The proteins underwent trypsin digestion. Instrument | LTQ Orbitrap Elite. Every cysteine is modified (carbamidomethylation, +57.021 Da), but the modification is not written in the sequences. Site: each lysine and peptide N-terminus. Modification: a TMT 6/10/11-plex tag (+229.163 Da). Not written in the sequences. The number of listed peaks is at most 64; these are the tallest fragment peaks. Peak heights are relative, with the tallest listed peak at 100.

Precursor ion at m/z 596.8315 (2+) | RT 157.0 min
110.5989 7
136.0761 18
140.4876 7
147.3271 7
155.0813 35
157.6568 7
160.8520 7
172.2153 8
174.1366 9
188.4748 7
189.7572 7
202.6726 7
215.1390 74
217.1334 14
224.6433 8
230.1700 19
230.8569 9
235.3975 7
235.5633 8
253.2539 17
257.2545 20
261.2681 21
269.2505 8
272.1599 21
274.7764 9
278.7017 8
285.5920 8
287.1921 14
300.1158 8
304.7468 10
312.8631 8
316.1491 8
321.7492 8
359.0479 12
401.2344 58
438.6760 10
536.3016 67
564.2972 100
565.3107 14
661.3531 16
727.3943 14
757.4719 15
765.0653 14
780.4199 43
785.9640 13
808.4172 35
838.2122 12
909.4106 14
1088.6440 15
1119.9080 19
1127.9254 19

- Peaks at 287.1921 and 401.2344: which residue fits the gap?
  Between the peaks lies a gap of 114.0423, matching asparagine (N), for which the residue mass is 114.0429.

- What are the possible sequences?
  GNYPFIGPV - almost certain, 99%

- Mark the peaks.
  136.0761,imm. Y
155.0813,int GP
215.1390,y2
230.1700,intact tag
272.1599,y3
287.1921,b1
401.2344,b2
536.3016,a3
564.2972,b3
661.3531,b4
780.4199,a5
808.4172,b5

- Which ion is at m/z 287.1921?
  m/z: 287.1921 | Ion: b1 | Description: the first residue (G), charge 1+

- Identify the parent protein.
  Tyrosine-protein kinase (MGAL_10B061518, A0A8B6GTZ4), residues 637 to 645.

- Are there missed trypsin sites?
  Missed cleavages: none.